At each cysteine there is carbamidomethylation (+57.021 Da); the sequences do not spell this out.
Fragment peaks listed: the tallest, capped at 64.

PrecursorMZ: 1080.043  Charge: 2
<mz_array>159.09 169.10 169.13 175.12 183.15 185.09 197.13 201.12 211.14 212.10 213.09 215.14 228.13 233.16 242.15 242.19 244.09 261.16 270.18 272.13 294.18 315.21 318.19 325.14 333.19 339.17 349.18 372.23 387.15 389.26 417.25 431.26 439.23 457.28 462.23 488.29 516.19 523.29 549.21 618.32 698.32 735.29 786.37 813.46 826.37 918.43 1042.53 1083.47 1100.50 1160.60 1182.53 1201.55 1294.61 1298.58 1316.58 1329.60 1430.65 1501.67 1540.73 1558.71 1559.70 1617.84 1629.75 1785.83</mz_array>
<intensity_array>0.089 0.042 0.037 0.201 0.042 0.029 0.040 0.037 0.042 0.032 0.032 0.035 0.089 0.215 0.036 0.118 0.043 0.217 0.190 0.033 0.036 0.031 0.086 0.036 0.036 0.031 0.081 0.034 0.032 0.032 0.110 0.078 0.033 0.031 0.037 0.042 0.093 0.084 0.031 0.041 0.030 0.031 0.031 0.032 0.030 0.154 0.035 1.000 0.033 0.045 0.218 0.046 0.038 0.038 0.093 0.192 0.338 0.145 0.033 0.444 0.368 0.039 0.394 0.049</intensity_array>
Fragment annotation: 175.12 (y1 +R); 349.18 (y3 +SS); 698.32 (y5 +YW); 826.37 (y6 +Q); 1083.47 (y8 +PC); 1182.53 (y9 +V); 1329.60 (y10 +F); 1430.65 (y11 +T); 1501.67 (y12 +A); 1558.71 (y13 +G); 1629.75 (y14 +A); 1785.83 (y16 +GV); 261.16 (b2 +LF); 431.26 (b4 +IG); 233.16 (a2); 169.13 (internal VP-CO); 197.13 (internal VP); 228.13 (internal GVA); 270.18 (internal IGV); 417.25 (internal FIGV); 549.21 (internal PCQY); 735.29 (internal PCQYW); 159.09 (W immonium)
Candidate peptides:
1) LFIGVAGATFVPCQYWSSR [99%]
Mods: only the fixed ones
Bonds covered: 14 of 18
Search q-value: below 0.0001
Species: Phaeodactylum tricornutum
Neutral mass: 2158.071 Da
Order taken from the database: L1-F2, P12-C13, Y15-W16

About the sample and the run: Sample species: Phaeodactylum tricornutum. The sample was digested using trypsin. Instrument used: Q Exactive Plus.